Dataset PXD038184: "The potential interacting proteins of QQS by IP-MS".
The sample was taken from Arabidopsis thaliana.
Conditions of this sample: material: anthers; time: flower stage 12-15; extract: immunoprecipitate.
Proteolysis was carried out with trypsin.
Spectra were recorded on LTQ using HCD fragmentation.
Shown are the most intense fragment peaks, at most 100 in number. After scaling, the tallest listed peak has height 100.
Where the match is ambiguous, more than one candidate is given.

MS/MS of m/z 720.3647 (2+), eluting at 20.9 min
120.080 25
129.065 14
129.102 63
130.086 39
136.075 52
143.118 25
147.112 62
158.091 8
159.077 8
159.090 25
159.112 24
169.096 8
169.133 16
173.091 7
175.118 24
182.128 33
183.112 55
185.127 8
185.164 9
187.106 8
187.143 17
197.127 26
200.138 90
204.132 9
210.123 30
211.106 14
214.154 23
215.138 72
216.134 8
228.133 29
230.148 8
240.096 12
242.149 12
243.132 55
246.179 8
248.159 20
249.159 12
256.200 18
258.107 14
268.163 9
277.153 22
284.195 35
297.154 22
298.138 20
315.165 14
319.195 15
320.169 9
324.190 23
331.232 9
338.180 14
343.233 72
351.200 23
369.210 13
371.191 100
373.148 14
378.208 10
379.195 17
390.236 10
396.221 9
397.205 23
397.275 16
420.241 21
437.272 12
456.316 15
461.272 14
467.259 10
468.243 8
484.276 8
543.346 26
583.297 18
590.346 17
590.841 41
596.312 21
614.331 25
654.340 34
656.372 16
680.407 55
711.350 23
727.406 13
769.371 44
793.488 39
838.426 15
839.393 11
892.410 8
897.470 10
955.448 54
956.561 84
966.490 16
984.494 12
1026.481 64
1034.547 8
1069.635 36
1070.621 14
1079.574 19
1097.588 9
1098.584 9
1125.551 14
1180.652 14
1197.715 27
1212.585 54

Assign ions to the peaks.
200.138 a(2) | 1026.481 y(9) | 129.102 y(1)-H2O | 147.112 y(1) | 1212.585 y(11) | 955.448 y(8) | 136.075 immonium Y | 769.371 y(7) | 130.086 y(1)-NH3 | 654.340 y(6) | 210.123 b(2)-H2O | 228.133 b(2) | 159.090 immonium W | 397.205 b(4)-NH3 | 711.350 prec-H2O^2 | 297.154 b(3)-H2O | 420.241 y(4) | 298.138 b(3)-NH3 | 248.159 y(2) | 583.297 y(5) | 319.195 y(3) | 373.148 AWD internal | 211.106 b(2)-NH3 | 1125.551 y(10) | 315.165 b(3) | 839.393 b(8)-H2O | 467.259 b(5)-H2O | 396.221 b(4)-H2O | 230.148 y(2)-H2O | 468.243 b(5)-NH3

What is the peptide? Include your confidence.
QVSVAWDAYTATK (very strong, 99%)

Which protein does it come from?
UDP-glucose 6-dehydrogenase 3 (UGD3, Q9LF33), residues 399 to 411.

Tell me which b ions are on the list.
b2 and b3.

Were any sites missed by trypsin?
Zero.

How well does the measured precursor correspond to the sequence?
The calculated m/z is 720.3619, so the error is +3.9 ppm.